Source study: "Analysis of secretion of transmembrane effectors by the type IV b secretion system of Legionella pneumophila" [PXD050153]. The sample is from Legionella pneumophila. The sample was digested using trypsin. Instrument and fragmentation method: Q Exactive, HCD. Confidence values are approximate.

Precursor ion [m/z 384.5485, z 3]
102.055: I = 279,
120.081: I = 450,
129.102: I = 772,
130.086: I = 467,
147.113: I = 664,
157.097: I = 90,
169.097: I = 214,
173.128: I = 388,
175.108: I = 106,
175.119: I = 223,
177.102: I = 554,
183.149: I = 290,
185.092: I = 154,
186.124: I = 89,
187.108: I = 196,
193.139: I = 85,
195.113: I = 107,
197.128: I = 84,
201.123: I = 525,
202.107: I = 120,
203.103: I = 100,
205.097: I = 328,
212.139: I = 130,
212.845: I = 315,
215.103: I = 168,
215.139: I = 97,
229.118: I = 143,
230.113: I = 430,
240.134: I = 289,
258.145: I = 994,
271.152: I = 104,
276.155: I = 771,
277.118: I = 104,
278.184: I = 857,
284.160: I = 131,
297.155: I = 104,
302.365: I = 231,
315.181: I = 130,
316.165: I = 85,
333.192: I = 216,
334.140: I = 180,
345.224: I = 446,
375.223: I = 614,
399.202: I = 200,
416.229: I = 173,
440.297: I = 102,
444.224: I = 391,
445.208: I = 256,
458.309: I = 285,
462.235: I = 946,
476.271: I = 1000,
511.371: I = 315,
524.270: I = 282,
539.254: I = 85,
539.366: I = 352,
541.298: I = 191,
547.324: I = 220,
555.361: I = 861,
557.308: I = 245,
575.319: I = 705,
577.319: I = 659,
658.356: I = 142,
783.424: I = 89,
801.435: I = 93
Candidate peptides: {"KGFELTTVEK": 0.99}
Modified residues: none | Explained intensity: 64% | Bonds covered: 8 of 9 | From protein: NADH-quinone oxidoreductase subunit B (nuoB, Q5ZRT9) | Residues: 9-18 | Protein's organism: Legionella pneumophila | Measured neutral mass: 1150.624 Da | Residues whose order the peaks leave open: K1-G2
Marked peaks: 147.113 -> y1 | 276.155 -> y2 | 375.223 -> y3 | 476.271 -> y4 | 577.319 -> y5 | 186.124 -> b2 | 333.192 -> b3 | 462.235 -> b4 | 575.319 -> b5 | 129.102 -> y1-H2O | 130.086 -> y1-NH3 | 258.145 -> y2-H2O | 801.435 -> y7-H2O | 169.097 -> b2-NH3 | 315.181 -> b3-H2O | 316.165 -> b3-NH3 | 444.224 -> b4-H2O | 445.208 -> b4-NH3 | 557.308 -> b5-H2O | 658.356 -> b6-H2O | 547.324 -> a5 | 173.128 -> int TV-CO | 175.108 -> int TT-CO | 177.102 -> int GF-CO | 185.092 -> int TT-H2O | 197.128 -> int LT-H2O | 201.123 -> int TV | 203.103 -> int TT | 205.097 -> int GF | 215.139 -> int LT | 229.118 -> int VE | 277.118 -> int FE | 334.140 -> int GFE | 102.055 -> E immonium | 120.081 -> F immonium